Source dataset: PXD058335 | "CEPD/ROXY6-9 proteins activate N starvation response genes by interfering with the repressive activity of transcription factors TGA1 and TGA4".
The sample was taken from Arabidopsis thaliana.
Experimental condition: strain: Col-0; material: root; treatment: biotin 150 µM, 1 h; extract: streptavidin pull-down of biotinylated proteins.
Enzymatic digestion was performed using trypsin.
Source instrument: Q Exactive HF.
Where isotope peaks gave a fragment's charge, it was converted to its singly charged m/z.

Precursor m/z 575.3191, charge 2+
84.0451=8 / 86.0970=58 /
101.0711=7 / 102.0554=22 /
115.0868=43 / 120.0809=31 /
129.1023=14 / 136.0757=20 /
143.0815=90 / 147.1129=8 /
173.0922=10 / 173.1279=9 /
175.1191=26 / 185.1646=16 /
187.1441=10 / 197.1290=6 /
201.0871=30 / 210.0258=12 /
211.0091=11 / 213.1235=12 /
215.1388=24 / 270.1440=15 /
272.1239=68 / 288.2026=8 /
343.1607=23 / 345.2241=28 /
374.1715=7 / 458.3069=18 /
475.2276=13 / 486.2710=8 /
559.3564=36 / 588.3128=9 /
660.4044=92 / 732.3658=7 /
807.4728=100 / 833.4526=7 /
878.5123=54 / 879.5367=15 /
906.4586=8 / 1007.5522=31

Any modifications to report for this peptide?
Negative.

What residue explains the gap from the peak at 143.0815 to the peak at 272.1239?
The match is glutamate (E): gap 129.0424, residue mass 129.0426.

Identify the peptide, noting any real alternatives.
AAEAFTTIGLR
Probability correct: 0.99
Not ruled out: n/a

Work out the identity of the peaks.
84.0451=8 immonium E-H2O / 86.0970=58 immonium L/I /
101.0711=7 unknown / 102.0554=22 immonium E /
115.0868=43 a2 / 120.0809=31 immonium F /
129.1023=14 unknown / 136.0757=20 unknown /
143.0815=90 b2 / 147.1129=8 unknown /
173.0922=10 internal AE-CO / 173.1279=9 unknown /
175.1191=26 y1 / 185.1646=16 unknown /
187.1441=10 internal TI-CO / 197.1290=6 internal TI-H2O /
201.0871=30 internal AE / 210.0258=12 unknown /
211.0091=11 unknown / 213.1235=12 unknown /
215.1388=24 internal TI / 270.1440=15 unknown /
272.1239=68 b3 / 288.2026=8 y2 /
343.1607=23 b4 / 345.2241=28 y3 /
374.1715=7 unknown / 458.3069=18 y4 /
475.2276=13 unknown / 486.2710=8 unknown /
559.3564=36 y5 / 588.3128=9 unknown /
660.4044=92 y6 / 732.3658=7 unknown /
807.4728=100 y7 / 833.4526=7 unknown /
878.5123=54 y8 / 879.5367=15 unknown /
906.4586=8 unknown / 1007.5522=31 y9

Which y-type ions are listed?
y1, y2, y3, y4, y5, y6, y7, y8 and y9.

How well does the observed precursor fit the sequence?
Calculation gives m/z 575.3168, hence an error of +4.1 ppm.

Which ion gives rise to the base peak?
The ion y7 accounts for m/z 807.4728: the last 7 residues (FTTIGLR), charge 1+.